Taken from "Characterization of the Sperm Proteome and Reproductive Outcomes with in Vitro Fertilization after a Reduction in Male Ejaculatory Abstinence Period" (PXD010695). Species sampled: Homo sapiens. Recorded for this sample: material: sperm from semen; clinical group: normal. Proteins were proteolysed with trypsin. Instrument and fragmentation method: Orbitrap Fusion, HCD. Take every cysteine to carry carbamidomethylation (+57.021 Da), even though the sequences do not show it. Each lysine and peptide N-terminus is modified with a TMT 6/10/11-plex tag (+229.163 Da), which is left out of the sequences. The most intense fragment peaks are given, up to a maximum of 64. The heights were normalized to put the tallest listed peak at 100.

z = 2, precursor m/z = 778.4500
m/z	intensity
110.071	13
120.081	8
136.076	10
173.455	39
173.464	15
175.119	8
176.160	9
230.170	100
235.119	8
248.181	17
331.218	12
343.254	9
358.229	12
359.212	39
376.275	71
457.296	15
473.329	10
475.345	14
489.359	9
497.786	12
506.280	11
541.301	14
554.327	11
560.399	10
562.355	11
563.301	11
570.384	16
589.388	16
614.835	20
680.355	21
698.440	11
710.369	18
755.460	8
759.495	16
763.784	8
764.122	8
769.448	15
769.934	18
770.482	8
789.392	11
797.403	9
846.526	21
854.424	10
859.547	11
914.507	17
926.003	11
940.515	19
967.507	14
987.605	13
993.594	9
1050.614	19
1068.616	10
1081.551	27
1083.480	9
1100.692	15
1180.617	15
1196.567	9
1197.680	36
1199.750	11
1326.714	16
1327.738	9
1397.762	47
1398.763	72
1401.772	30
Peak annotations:
- y1 +K, 376.275
- y2 +V, 475.345
- y3 +N, 589.388
- y5 +GL, 759.495
- y6 +S, 846.526
- y7 +F, 993.594
- y8 +G, 1050.614
- y9 +F, 1197.680
- b1 +E, 359.212
- b2 +F, 506.280
- b3 +G, 563.301
- b4 +F, 710.369
- b5 +S, 797.403
- b6 +G, 854.424
- b7 +L, 967.507
- b8 +N, 1081.551
- b9 +V, 1180.617
- a1, 331.218
- precursor-18^2, 769.448
- precursor-17^2, 769.934
- imm F, 120.081
- cleaved tag, 230.170
Possible identities:
  EFGFSGLNVK	0.99
Formula: C67[13C]8H116N14[15N]2O19
Precursor error: +2.7 ppm
Explained intensity: 44%
Bonds covered: 9 of 9
Taxon: Homo sapiens